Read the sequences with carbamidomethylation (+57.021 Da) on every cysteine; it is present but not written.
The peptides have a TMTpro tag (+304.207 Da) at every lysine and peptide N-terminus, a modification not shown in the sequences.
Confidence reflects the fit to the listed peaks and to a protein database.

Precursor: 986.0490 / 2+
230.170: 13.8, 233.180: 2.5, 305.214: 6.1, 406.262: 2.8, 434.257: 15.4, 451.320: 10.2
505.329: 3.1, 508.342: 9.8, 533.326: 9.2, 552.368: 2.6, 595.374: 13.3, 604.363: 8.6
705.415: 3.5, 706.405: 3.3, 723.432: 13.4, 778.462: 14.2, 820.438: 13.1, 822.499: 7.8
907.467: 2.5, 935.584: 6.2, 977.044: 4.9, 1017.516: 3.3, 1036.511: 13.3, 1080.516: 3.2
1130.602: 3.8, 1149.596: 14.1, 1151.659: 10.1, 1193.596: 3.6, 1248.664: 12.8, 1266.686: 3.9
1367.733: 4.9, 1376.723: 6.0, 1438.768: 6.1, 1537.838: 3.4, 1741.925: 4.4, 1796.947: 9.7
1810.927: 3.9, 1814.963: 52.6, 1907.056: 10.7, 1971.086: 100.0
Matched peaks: {"451.320": "y1 +K", "508.342": "y2 +G", "595.374": "y3 +S", "723.432": "y4 +Q", "822.499": "y5 +V", "935.584": "y6 +L", "1151.659": "y8 +SE", "1266.686": "y9 +N[Deamidated]", "1367.733": "y10 +T", "1438.768": "y11 +A", "1537.838": "y12 +V", "434.257": "b1 +E", "533.326": "b2 +V", "604.363": "b3 +A", "705.415": "b4 +T", "820.438": "b5 +N[Deamidated]", "907.467": "b6 +S", "1036.511": "b7 +E", "1149.596": "b8 +L", "1248.664": "b9 +V", "1376.723": "b10 +Q", "706.405": "y4-NH3", "406.262": "a1", "505.329": "a2", "977.044": "prec-H2O(2+)", "1971.086": "prec", "305.214": "tag ion"}
Proposed sequence: EVATN[Deamidated]SELVQSGK
Reliability: 0.99
Also possible: -
Explained intensity: 71%
Bonds covered: 12 of 12
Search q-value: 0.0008
Order not fixed by the main ion series: none

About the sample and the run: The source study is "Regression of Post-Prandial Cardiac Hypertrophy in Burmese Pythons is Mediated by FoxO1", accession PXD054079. Sample source (organism): Python bivittatus. Experimental condition: material: heart ventricle tissue; mixed: pooled feeding timepoints (TMT multiplex). Digestion: trypsin. MS used: Q Exactive HF-X. The software merged each recognised isotope cluster into one peak at charge 1.